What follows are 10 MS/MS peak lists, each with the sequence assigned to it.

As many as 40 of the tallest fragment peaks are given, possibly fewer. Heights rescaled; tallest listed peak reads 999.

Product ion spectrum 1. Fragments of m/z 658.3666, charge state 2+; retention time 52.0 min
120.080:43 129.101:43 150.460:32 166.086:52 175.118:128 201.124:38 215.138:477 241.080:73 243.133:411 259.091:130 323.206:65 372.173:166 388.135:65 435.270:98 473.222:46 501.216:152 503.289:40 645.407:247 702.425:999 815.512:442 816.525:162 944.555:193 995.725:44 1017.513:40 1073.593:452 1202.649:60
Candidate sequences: {"LEEEIGPIFIR": "confident"}
Chemical formula: C61H98N14O18
Explained intensity: 90%
Fragment matches: 120.080 [immonium F] | 175.118 [y1] | 215.138 [a2] | 241.080 [EE-H2O internal] | 243.133 [b2] | 259.091 [EE internal] | 323.206 [y5 2+] | 372.173 [b3] | 388.135 [EEE internal] | 435.270 [y3] | 473.222 [a4] | 501.216 [b4] | 645.407 [y5] | 702.425 [y6] | 815.512 [y7] | 944.555 [y8] | 1073.593 [y9] | 1202.649 [y10]

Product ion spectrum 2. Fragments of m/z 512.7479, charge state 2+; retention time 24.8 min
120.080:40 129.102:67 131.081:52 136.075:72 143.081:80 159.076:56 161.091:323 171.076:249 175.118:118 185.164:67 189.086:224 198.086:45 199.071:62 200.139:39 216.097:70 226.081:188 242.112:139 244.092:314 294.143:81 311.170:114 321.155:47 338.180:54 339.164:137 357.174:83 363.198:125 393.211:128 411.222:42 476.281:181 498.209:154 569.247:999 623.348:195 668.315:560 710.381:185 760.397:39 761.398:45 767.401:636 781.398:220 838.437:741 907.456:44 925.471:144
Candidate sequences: {"ENLVAC(cam)YR": "confident"}
Chemical formula: C43H69N13O14S
Explained intensity: 42%
Fragment matches: 136.075 [immonium Y] | 175.118 [y1] | 216.097 [a2] | 226.081 [b2-H2O] | 244.092 [b2] | 321.155 [y2-NH3] | 338.180 [y2] | 339.164 [b3-H2O] | 357.174 [b3] | 498.209 [y3] | 569.247 [y4] | 668.315 [y5] | 781.398 [y6]

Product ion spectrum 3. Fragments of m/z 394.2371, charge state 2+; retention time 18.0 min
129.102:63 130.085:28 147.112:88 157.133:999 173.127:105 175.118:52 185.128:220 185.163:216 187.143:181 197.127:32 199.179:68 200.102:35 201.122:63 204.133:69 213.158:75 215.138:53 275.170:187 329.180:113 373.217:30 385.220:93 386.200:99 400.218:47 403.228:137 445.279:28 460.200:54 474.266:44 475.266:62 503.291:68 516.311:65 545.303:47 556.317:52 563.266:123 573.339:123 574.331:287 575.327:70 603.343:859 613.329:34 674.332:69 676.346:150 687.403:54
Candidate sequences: {"AISIQAGK": "confident"}
Chemical formula: C34H62N10O11
Explained intensity: 62%
Fragment matches: 129.102 [y1-H2O] | 130.085 [y1-NH3] | 147.112 [y1] | 157.133 [a2] | 173.127 [IS-CO internal] | 185.128 [b2] | 200.102 [QA internal] | 201.122 [IS internal] | 204.133 [y2] | 275.170 [y3] | 329.180 [SIQ internal] | 385.220 [y4-H2O] | 386.200 [y4-NH3] | 400.218 [SIQA internal] | 403.228 [y4] | 516.311 [y5] | 603.343 [y6]

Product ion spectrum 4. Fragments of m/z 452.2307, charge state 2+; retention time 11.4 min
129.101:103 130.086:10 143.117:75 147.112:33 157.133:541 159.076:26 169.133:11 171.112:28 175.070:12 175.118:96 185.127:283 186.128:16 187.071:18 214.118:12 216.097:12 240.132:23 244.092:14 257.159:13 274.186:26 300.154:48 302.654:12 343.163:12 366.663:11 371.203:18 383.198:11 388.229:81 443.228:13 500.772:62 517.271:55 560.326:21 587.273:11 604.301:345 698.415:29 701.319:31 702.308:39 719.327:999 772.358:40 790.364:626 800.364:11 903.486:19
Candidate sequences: {"LADSENVR": "confident"}
Chemical formula: C36H62N12O15
Explained intensity: 87%
Fragment matches: 157.133 [a2] | 159.076 [AD-CO internal] | 175.118 [y1] | 185.127 [b2] | 187.071 [AD internal] | 214.118 [NV internal] | 216.097 [EN-CO internal] | 244.092 [EN internal] | 257.159 [y2-NH3] | 274.186 [y2] | 300.154 [b3] | 302.654 [y5 2+] | 371.203 [y3-NH3] | 388.229 [y3] | 443.228 [parent-H2O 2+] | 517.271 [y4] | 587.273 [y5-NH3] | 604.301 [y5] | 701.319 [y6-H2O] | 702.308 [y6-NH3] | 719.327 [y6] | 772.358 [y7-H2O] | 790.364 [y7]

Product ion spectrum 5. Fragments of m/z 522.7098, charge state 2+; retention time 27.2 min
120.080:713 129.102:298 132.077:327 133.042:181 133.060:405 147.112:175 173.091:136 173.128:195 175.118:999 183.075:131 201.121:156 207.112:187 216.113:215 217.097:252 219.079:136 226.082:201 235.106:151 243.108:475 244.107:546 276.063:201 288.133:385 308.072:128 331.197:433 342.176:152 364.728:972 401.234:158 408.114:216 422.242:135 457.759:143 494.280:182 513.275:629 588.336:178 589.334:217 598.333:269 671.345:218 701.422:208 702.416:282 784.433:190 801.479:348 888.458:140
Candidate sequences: {"FSALAM(ox)C(cam)DN": "fairly confident"}
Chemical formula: C42H65N11O16S2
Explained intensity: 21%
Fragment matches: 120.080 [immonium F] | 133.042 [immonium C(cam)] | 133.060 [y1] | 207.112 [a2] | 217.097 [b2-H2O] | 235.106 [b2] | 288.133 [b3-H2O] | 408.114 [y3]

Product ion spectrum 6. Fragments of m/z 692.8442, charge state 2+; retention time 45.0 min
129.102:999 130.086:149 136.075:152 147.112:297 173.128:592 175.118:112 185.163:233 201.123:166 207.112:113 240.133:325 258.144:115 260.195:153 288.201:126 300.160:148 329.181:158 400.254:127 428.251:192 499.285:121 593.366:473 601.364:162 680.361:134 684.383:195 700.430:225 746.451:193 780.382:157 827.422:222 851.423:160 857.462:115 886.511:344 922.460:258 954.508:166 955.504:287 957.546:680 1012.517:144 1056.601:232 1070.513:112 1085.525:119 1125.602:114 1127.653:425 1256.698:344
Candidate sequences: {"GELYAAYVDDLR": "fairly confident"}
Chemical formula: C62H93N15O21
Explained intensity: 11%
Fragment matches: 136.075 [immonium Y] | 175.118 [y1] | 288.201 [y2] | 780.382 [y6] | 851.423 [y7] | 922.460 [y8] | 1085.525 [y9]

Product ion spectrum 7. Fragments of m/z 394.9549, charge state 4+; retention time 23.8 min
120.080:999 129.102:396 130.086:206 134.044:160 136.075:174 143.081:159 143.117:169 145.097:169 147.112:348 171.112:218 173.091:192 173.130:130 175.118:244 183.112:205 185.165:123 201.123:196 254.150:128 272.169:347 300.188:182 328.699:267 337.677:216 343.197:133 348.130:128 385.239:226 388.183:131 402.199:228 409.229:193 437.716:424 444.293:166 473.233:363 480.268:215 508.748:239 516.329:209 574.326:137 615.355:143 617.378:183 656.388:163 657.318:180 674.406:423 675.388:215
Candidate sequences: {"ATVAAFAAAEGHAHPR": "confident"}
Chemical formula: C69H105N23O20
Explained intensity: 56%
Fragment matches: 120.080 [immonium F] | 143.081 [AA internal] | 143.117 [VA-CO internal] | 145.097 [a2] | 171.112 [VA internal] | 173.091 [b2] | 175.118 [y1] | 183.112 [TV-H2O internal] | 201.123 [TV internal] | 254.150 [b3-H2O] | 272.169 [y2] | 337.677 [y6 2+] | 343.197 [b4] | 402.199 [y7 2+] | 409.229 [y3] | 437.716 [y8 2+] | 473.233 [y9 2+] | 480.268 [y4] | 508.748 [y10 2+] | 657.318 [y6-NH3]

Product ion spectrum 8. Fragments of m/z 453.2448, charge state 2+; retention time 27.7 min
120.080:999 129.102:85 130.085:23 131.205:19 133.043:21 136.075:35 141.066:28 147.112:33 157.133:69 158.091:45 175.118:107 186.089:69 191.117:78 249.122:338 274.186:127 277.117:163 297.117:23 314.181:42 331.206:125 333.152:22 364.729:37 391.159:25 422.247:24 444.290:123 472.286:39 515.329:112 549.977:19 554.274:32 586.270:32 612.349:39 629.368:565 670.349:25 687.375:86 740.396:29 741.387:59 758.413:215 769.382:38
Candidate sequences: {"FENALGVR": "confident"}
Chemical formula: C40H64N12O12
Explained intensity: 79%
Fragment matches: 120.080 [immonium F] | 158.091 [y1-NH3] | 175.118 [y1] | 249.122 [a2] | 274.186 [y2] | 277.117 [b2] | 314.181 [y3-NH3] | 331.206 [y3] | 391.159 [b3] | 444.290 [y4] | 515.329 [y5] | 612.349 [y6-NH3] | 629.368 [y6] | 740.396 [y7-H2O] | 741.387 [y7-NH3] | 758.413 [y7]

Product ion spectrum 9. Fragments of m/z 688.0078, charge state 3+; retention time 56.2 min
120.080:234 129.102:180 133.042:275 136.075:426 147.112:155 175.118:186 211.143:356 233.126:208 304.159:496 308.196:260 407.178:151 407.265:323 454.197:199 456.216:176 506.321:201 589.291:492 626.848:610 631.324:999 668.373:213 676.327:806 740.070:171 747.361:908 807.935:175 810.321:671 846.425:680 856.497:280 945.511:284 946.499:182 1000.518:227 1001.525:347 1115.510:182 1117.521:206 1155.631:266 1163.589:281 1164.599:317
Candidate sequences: {"TAC(cam)FAC(cam)VPPLVVASGIDER": "confident"}
Chemical formula: C89H144N24O28S2
Explained intensity: 58%
Fragment matches: 120.080 [immonium F] | 133.042 [immonium C(cam)] | 175.118 [y1] | 211.143 [PL internal] | 304.159 [y2] | 308.196 [PPL internal] | 407.265 [VPPL internal] | 589.291 [y5] | 626.848 [y12 2+] | 676.327 [y6] | 747.361 [y7] | 810.321 [b7] | 846.425 [y8] | 945.511 [y9] | 1117.521 [b10] | 1155.631 [y11]

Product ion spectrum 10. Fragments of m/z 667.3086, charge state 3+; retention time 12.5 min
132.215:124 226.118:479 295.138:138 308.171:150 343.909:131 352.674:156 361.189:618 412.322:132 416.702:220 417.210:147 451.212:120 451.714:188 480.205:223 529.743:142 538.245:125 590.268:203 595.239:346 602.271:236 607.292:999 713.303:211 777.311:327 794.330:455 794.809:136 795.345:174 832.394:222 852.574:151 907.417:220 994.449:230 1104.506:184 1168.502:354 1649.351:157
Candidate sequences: {"VAHQGNPQSSSLQADM(ox)DAK": "confident"}
Chemical formula: C80H130N26O32S
Explained intensity: 72%
Fragment matches: 226.118 [PQ internal] | 295.138 [b6-H2O 2+] | 308.171 [b3] | 352.674 [b7 2+] | 416.702 [b8 2+] | 451.212 [b9-H2O 2+] | 451.714 [b9-NH3 2+] | 480.205 [y4] | 538.245 [b11-H2O 2+] | 590.268 [b6-NH3] | 595.239 [y5] | 602.271 [y6-CH4SO] | 607.292 [b6] | 777.311 [y7-NH3] | 794.330 [y7] | 832.394 [b8] | 907.417 [y8] | 994.449 [y9] | 1104.506 [y11-CH4SO] | 1168.502 [y11]

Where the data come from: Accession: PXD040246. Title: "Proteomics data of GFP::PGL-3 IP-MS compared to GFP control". Origin (species): Caenorhabditis elegans. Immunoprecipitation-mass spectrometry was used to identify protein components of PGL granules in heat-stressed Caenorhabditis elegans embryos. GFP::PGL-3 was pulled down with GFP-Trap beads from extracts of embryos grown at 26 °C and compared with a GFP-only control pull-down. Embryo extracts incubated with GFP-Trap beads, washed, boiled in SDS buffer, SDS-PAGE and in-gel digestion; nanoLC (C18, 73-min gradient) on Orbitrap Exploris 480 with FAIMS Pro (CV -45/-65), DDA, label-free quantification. Conditions of this sample: material: embryos; treatment: heat stress (26 °C); extract: GFP-Trap immunoprecipitation. The enzyme used for digestion was trypsin. Data were collected with HCD fragmentation on Orbitrap Exploris 480.